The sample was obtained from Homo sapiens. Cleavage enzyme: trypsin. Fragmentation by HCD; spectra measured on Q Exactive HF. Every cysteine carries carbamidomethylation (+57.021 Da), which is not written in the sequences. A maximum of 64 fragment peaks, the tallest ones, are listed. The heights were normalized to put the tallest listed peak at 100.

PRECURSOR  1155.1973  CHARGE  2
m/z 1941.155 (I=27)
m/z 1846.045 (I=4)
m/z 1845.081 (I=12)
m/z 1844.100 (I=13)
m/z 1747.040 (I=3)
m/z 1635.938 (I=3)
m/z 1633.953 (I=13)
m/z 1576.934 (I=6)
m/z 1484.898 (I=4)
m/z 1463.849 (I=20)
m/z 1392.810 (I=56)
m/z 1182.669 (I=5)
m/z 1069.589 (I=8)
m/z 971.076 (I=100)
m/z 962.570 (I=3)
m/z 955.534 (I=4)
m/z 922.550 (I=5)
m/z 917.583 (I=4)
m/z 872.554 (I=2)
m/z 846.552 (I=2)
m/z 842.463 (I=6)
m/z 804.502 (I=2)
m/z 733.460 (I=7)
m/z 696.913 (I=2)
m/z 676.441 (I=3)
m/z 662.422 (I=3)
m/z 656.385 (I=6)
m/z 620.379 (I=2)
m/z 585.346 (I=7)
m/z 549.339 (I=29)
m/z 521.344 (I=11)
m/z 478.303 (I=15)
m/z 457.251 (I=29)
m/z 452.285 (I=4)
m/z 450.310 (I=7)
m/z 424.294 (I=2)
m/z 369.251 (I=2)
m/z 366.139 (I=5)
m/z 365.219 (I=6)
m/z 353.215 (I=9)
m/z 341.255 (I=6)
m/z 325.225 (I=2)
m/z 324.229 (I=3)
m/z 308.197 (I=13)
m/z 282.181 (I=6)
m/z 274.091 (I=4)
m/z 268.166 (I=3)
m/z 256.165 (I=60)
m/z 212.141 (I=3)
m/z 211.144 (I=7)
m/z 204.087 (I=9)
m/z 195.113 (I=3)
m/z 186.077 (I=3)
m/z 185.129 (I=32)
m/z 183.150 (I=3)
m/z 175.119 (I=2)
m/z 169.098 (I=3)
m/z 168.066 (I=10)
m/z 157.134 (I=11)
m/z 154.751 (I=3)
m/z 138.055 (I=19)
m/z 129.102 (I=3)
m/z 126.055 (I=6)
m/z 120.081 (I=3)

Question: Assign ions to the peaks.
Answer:
| m/z | ion |
|---|---|
| 971.076 | y18^2 |
| 256.165 | b3 |
| 1392.810 | y12 |
| 185.129 | b2 |
| 457.251 | y4 |
| 549.339 | int. PPLGLA |
| 1941.155 | y18 |
| 1463.849 | y13 |
| 478.303 | int. PPLGL |
| 1633.953 | y15 |
| 308.197 | int. LPP |
| 1844.100 | y17 |
| 157.134 | a2 |
| 1069.589 | y9 |
| 733.460 | b8 |
| 585.346 | y5 |
| 211.144 | int. LP |
| 1576.934 | y14 |
| 282.181 | int. ALP |
| 842.463 | y7 |
| 365.219 | int. PPLG |
| 341.255 | a4 |
| 656.385 | y6 |
| 922.550 | y17^2 |
| 1182.669 | y10 |
| 917.583 | b10 |
| 452.285 | int. PLGLA |
| 962.570 | y18-NH3^2 |
| 169.098 | int. AP |
| 268.166 | int. PLG |
| 676.441 | b7 |
| 1747.040 | y16 |
| 195.113 | int. PP |
| 324.229 | int. PLL |
| 183.150 | int. LP-CO |
| 696.913 | y12^2 |
| 846.552 | b9 |
| 369.251 | b4 |
| 175.119 | y1 |

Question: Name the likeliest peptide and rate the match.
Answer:
  ALALPPLGLAPLLNLWAKPQGR: 99%

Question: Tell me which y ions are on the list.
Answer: y1, y4, y5, y6, y7, y9, y10, y12, y13, y14, y15, y16, y17 and y18.

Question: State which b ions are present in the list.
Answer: b2, b3, b4, b7, b8, b9 and b10.

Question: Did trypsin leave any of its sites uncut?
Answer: None.

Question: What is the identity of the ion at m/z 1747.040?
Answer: That's y16 at m/z 1747.040, in other words the last 16 residues (LGLAPLLNLWAKPQGR), charge 1+.